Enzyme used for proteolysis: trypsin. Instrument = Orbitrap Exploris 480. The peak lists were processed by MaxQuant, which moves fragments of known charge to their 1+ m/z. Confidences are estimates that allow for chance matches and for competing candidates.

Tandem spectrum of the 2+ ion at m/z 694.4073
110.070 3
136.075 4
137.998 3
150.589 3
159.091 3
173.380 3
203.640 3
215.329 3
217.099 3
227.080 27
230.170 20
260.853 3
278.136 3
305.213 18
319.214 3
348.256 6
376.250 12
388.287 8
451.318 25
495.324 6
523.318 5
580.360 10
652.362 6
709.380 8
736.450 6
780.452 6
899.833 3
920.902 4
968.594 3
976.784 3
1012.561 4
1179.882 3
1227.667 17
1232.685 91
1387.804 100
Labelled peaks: 451.318 is y1 | 580.360 is y2 | 736.450 is y4 | 1012.561 is y6 | 376.250 is b1 | 523.318 is b2 | 652.362 is b3 | 709.380 is b4 | 348.256 is a1 | 495.324 is a2 | 1387.804 is p | 305.213 is cleaved tag
Peptide call: [TMTpro]-AFEGVEK[TMTpro] - almost certain
Mods: a TMTpro tag on the N-terminus and a TMTpro tag on K7 | Mass error: -0.3 ppm | Observed mass: 1386.800 Da | Order not shown by the fragments: none